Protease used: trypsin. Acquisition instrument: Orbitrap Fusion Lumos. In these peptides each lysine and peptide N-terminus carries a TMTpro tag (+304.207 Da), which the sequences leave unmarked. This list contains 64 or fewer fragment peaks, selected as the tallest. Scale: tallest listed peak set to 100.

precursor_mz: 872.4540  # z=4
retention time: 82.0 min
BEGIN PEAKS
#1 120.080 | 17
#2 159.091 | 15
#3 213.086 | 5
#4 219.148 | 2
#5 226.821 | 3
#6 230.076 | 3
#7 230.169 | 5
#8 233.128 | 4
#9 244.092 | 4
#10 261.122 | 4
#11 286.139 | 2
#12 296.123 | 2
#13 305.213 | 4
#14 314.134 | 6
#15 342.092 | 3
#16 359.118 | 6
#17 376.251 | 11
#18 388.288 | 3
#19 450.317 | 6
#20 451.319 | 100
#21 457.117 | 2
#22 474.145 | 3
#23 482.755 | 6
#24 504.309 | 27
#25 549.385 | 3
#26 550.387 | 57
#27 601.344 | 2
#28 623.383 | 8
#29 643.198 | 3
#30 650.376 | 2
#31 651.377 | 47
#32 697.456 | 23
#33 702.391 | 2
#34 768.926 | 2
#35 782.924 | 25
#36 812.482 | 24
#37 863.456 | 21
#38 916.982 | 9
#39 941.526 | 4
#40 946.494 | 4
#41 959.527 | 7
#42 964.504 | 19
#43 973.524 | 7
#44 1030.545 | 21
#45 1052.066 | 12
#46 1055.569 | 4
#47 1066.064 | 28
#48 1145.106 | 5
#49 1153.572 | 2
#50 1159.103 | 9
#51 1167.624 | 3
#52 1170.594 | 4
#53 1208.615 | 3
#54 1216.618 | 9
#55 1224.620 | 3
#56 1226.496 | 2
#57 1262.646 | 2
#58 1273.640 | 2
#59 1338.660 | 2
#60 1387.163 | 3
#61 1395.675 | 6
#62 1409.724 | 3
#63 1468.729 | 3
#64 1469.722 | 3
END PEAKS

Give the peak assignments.
m/z 451.319: y1+ +K
m/z 550.387: y2+ +V
m/z 697.456: y3+ +F
m/z 812.482: y4+ +D
m/z 941.526: y5+ +E
m/z 1055.569: y6+ +N
m/z 1170.594: y7+ +D
m/z 376.251: b1+ +A
m/z 504.309: b2+ +Q
m/z 651.377: b3+ +F
m/z 863.456: b5+ +PD
m/z 964.504: b6+ +T
m/z 1224.620: b8+ +PY
m/z 782.924: b11++ +IAR
m/z 916.982: b14++ +PGN
m/z 973.524: b15++ +I
m/z 1030.545: b16++ +N
m/z 1066.064: b17++ +A
m/z 1159.103: b18++ +W
m/z 1216.618: b19++ +D
m/z 1273.640: b20++ +N
m/z 1395.675: b22++ +ED
m/z 1153.572: y7-NH3+
m/z 1338.660: y8-H2O+
m/z 946.494: b6-H2O+
m/z 1387.163: b22-NH3++
m/z 623.383: a3+
m/z 213.086: int(PD)
m/z 230.076: int(DN)
m/z 233.128: int(PY-CO)
m/z 244.092: int(NE)
m/z 261.122: int(PY)
m/z 296.123: int(PDT-H2O)
m/z 314.134: int(PDT)
m/z 359.118: int(DNE)
m/z 474.145: int(DNED)
m/z 601.344: int(PYIAR)
m/z 120.080: F immonium
m/z 159.091: W immonium
m/z 305.213: cleaved tag

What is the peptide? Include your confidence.
AQFPDTPYIARPGNINAWDNEDFVK, 0.99

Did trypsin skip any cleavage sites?
Count: 0.

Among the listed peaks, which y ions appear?
y1, y2, y3, y4, y5, y6 and y7.